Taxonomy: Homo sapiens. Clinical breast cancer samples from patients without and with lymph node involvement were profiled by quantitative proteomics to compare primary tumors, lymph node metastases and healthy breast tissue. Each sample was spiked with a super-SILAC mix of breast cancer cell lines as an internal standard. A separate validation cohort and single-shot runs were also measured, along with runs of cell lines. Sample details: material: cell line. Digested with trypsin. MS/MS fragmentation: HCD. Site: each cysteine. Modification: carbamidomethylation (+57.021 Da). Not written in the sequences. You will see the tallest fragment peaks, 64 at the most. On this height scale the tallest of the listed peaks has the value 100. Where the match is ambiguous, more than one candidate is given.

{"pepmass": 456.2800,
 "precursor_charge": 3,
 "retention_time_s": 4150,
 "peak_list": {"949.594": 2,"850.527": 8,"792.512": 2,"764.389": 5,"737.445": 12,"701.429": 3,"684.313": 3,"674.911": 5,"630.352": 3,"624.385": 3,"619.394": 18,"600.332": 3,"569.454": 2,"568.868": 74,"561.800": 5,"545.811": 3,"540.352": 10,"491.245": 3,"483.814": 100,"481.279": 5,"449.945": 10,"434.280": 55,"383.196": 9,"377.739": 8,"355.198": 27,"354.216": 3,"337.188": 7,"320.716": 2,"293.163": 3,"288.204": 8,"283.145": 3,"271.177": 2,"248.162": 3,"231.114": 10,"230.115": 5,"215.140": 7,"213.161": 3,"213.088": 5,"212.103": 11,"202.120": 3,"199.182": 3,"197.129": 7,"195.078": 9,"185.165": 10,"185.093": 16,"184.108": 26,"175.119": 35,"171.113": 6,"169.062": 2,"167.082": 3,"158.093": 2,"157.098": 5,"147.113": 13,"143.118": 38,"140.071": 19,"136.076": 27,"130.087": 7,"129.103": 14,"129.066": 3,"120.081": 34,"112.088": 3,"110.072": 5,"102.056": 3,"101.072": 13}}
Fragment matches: 175.119 is y(1), 288.204 is y(2), 320.716 is y(5)++, 377.739 is y(6)++, 434.280 is y(7)++, 483.814 is y(8)++, 540.352 is y(9)++, 568.868 is y(10)++, 619.394 is y(11)++, 230.115 is b(2), 158.093 is y(1)-NH3, 271.177 is y(2)-NH3, 737.445 is y(6)-NH3, 850.527 is y(7)-NH3, 949.594 is y(8)-NH3, 212.103 is b(2)-H2O, 213.088 is b(2)-NH3, 383.196 is b(4)-NH3, 481.279 is b(5)-H2O, 101.072 is a(1), 202.120 is a(2), 449.945 is parent-H2O+++, 143.118 is int GI-CO, 171.113 is int GI, 185.165 is int IV-CO, 197.129 is int PV, 213.161 is int IV, 112.088 is immonium R-NH3
Sequences that fit: {"QTGIVLNRPVLR via the M+1 peak": 0.90}
Modifications: none; Intensity explained: 62%; Organism: Homo sapiens; Neutral mass: 1365.818 Da (M+1 peak)